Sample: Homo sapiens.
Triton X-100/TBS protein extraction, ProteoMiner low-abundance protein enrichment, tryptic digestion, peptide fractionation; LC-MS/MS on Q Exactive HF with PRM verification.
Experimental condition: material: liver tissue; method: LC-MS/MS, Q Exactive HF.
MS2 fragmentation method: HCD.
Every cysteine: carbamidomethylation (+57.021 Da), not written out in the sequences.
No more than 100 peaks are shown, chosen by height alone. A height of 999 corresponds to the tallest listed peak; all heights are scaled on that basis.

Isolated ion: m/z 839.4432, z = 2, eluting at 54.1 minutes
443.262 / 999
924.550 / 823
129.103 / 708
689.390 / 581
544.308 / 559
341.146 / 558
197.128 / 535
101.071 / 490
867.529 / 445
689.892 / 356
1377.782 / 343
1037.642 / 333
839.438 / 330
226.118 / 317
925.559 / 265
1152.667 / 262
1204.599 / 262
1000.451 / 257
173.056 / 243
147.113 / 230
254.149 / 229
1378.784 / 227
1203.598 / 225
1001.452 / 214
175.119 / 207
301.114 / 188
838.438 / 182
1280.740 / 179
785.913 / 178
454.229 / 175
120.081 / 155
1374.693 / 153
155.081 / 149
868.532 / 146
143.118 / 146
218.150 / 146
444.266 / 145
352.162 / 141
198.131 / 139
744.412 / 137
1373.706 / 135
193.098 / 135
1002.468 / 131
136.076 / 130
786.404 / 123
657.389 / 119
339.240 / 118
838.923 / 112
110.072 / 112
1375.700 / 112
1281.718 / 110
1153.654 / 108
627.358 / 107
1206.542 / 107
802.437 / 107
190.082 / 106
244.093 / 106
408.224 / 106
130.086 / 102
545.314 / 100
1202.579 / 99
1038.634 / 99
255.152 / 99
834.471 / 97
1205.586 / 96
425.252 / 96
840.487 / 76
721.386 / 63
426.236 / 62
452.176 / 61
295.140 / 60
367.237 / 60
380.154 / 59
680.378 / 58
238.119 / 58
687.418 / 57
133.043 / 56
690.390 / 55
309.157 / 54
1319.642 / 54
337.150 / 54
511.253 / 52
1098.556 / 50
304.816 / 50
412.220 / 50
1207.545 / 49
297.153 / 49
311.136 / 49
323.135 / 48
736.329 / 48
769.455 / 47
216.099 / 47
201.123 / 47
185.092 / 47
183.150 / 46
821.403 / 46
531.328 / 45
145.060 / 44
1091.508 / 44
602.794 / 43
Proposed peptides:
* GDQPGADLGPLITPQAK [0.99]
Molecular formula: C73H120N20O25; Theoretical neutral mass: 1676.8733 Da; Source protein: Methylmalonate-semialdehyde/malonate-semialdehyde dehydrogenase [acylating], mitochondrial (ALDH6A1, Q02252); Residues: 348-364; Observed mass: 1676.872 Da; Order not fixed by the main ion series: G1-D2, P4-A6, P10-L11, P14-Q15
Labelled peaks:
imm. Q: 101.07
y1-H2O+: 129.10
y1-NH3+: 130.09
a2+: 145.06
y1+: 147.11
internal-PG: 155.08
b2+: 173.06
y2-NH3+: 201.12
internal-DQ-CO: 216.10
y2+: 218.15
internal-QP: 226.12
internal-DQ: 244.09
internal-PQA: 297.15
b3+: 301.11
internal-DQP: 341.15
b4-H2O+: 380.15
y4-H2O+: 425.25
y4-NH3+: 426.24
y4+: 443.26
y4+ M+1: 444.27
internal-PGADL: 454.23
internal-PGADLG: 511.25
y5+: 544.31
y5+ M+1: 545.31
y6+: 657.39
y14-H2O++: 680.38
y14++: 689.39
y14++ M+1: 689.89
y14++ M+2: 690.39
b8-H2O+: 736.33
y15-H2O++: 744.41
precursor++: 839.44
y8+: 867.53
y8+ M+1: 868.53
y9+: 924.55
y9+ M+1: 925.56
y10+: 1037.64
y11+: 1152.67
y14+: 1377.78
y14+ M+1: 1378.78